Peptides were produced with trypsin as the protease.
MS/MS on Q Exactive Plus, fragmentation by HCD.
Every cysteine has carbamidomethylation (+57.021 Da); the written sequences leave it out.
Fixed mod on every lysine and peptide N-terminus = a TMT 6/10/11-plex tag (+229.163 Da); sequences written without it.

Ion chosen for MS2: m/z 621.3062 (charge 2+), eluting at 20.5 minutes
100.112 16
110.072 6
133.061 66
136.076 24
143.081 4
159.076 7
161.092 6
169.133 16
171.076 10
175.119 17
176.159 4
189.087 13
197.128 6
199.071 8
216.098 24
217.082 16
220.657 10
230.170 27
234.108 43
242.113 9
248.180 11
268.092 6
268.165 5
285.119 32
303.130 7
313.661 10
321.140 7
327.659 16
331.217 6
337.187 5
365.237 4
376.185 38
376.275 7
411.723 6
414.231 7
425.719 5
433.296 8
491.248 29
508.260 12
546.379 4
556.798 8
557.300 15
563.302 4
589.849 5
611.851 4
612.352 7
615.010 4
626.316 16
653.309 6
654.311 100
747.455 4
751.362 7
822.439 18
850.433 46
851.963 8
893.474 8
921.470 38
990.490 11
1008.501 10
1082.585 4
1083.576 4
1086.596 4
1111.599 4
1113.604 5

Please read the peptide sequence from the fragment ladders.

The precursor has m/z 621.3062 and charge 2+, which gives a neutral mass of 1240.598 Da.

y ions in order from the C-terminus, measured from water plus a proton (19.018):
y1 133.061: +114.043 = N
y2 234.108: +101.047 = T
y3 321.140: +87.032 = S
Gap between the last y ion and the whole peptide (MH+): 920.47 = an unresolved gap

b series, read from the N-terminus, beginning at a proton (1.007):
b1 331.217: +330.210 = T with the terminal +229.16
b2 491.248: +160.031 = C(+57.02)
b3 654.311: +163.063 = Y
b4 751.362: +97.051 = P
b5 850.433: +99.071 = V
b6 921.470: +71.037 = A
b7 1008.501: +87.031 = S
MH+ minus water minus the last b ion: 215.09 = a gap, perhaps N + T, or Q + S

So the match is TCYPVASTN, and its mass works out to 1240.596 Da.

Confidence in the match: very high
What each peak is: 133.061 -> y1 | 136.076 -> immonium Y | 159.076 -> internal AS | 161.092 -> internal ST-28 | 169.133 -> internal PV-28 | 171.076 -> internal ST-18 | 189.087 -> internal ST | 197.128 -> internal PV | 216.098 -> y2-18 | 217.082 -> y2-17 | 230.170 -> whole tag | 234.108 -> y2 | 268.165 -> internal PVA | 303.130 -> y3-18 | 321.140 -> y3 | 331.217 -> b1 | 491.248 -> b2 | 626.316 -> a3 | 654.311 -> b3 | 751.362 -> b4 | 822.439 -> a5 | 850.433 -> b5 | 893.474 -> a6 | 921.470 -> b6 | 990.490 -> b7-18 | 1008.501 -> b7